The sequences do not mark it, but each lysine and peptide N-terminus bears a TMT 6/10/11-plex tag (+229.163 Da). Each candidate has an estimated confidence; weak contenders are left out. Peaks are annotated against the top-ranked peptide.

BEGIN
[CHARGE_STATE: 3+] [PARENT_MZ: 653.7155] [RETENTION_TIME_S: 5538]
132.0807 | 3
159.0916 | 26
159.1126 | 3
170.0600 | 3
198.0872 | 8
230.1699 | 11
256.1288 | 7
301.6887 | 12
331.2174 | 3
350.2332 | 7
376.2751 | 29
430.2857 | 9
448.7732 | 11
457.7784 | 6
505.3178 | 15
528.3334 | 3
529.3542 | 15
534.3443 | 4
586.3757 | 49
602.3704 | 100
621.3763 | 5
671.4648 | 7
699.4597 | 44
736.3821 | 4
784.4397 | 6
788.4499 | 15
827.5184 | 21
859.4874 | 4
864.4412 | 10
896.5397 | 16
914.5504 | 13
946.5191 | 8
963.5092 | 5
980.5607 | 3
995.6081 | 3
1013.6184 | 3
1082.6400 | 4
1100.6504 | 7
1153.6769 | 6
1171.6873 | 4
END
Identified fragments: 376.2751 y1 +K | 505.3178 y2 +E | 602.3704 y3 +P | 301.6887 y3++ | 788.4499 y4 +W | 859.4874 y5 +A | 946.5191 y6 +S | 331.2174 b1 +T | 430.2857 b2 +V | 529.3542 b3 +V | 586.3757 b4 +G | 699.4597 b5 +I | 827.5184 b6 +Q | 914.5504 b7 +S | 1013.6184 b8 +V | 1100.6504 b9 +S | 1171.6873 b10 +A | 896.5397 b7-H2O | 995.6081 b8-H2O | 1082.6400 b9-H2O | 1153.6769 b10-H2O | 671.4648 a5 | 159.0916 imm. W | 230.1699 tag ion
Peptide matches: {"TVVGIQSVSAWPEK": "firm"}
Theoretical neutral mass: 1958.1243 Da; Intensity explained: 83%; Bonds covered: 13 of 13; Protein match: Carnosine dipeptidase 2, isoform A (Cndp2, Q8MT58); Species: Drosophila melanogaster

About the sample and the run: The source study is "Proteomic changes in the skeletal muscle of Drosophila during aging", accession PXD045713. The sample was taken from Drosophila melanogaster. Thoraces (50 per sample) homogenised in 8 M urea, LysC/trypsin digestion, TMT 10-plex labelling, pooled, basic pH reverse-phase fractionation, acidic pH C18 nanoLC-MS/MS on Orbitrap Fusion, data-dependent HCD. Experimental condition: run type: fraction series; strain: w1118; material: thorax (skeletal muscle), male; mixed conditions: age 1 week and 8 weeks; fraction: 2. Proteolysis: trypsin. Precursors were fragmented using HCD; instrument: Orbitrap Fusion.